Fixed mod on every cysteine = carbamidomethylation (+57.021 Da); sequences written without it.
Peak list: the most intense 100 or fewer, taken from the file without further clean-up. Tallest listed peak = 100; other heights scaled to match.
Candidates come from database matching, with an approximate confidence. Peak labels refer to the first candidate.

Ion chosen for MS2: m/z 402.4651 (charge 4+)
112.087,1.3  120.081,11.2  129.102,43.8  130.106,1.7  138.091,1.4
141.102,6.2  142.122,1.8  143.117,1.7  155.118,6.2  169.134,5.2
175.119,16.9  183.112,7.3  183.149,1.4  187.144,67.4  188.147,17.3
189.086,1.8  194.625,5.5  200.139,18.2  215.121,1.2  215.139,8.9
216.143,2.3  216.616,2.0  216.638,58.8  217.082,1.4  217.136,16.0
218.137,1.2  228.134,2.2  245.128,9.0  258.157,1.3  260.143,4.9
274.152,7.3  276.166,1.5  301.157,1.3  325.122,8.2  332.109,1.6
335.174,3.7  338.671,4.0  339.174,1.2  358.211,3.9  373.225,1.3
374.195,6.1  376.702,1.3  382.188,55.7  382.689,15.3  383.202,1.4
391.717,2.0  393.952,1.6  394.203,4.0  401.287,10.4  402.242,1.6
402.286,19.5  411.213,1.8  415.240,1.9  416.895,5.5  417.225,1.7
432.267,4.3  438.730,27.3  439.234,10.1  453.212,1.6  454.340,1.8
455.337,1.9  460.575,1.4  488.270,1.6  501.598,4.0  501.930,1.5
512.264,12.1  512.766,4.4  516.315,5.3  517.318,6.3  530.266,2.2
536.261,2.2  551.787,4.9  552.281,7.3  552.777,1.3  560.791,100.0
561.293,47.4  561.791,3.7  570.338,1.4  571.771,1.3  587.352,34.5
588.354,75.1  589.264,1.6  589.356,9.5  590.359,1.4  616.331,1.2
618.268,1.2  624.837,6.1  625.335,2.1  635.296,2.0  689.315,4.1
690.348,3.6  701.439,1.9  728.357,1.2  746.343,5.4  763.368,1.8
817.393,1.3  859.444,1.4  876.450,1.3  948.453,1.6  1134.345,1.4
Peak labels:
m/z 175.119: y1 +R
m/z 432.267: y3 +TR
m/z 216.638: y3^2
m/z 274.152: y4^2 +D
m/z 338.671: y5^2 +E
m/z 763.368: y6 +S
m/z 382.188: y6^2
m/z 876.450: y7 +L
m/z 438.730: y7^2
m/z 512.264: y8^2 +F
m/z 560.791: y9^2 +P
m/z 374.195: y9^3
m/z 624.837: y10^2 +K
m/z 416.895: y10^3
m/z 460.575: y11^3 +M
m/z 228.134: b2 +NL
m/z 415.240: y3-17
m/z 530.266: y4-17
m/z 746.343: y6-17
m/z 551.787: y9-18^2
m/z 552.281: y9-17^2
m/z 200.139: a2
m/z 189.086: SE-28 internal
m/z 217.082: SE internal
m/z 245.128: PF internal
m/z 258.157: TR internal
m/z 260.143: MK internal
m/z 332.109: SED internal
m/z 358.211: PFL internal
m/z 373.225: LMK internal
m/z 689.315: PFLSED internal
m/z 112.087: R-17 immonium
m/z 120.081: F immonium
m/z 339.174: y5^2+i
m/z 382.689: y6^2+i
m/z 439.234: y7^2+i
m/z 512.766: y8^2+i
m/z 561.293: y9^2+i
m/z 561.791: y9^2+2i
m/z 625.335: y10^2+i
First choice: NLMKPFLSEDTRR
Match probability: 0.99
PTMs: none | Molecular formula: C69H115N21O21S | Monoisotopic mass: 1605.8297 Da | Share of listed intensity explained: 53% | Cleavages seen: 10 of 12 | Protein's organism: Homo sapiens | Precursor neutral mass: 1605.831 Da | Stretches of unproven order: N1-L2, T11-R12

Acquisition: The origin of the sample is Homo sapiens. The data were collected using HCD fragmentation.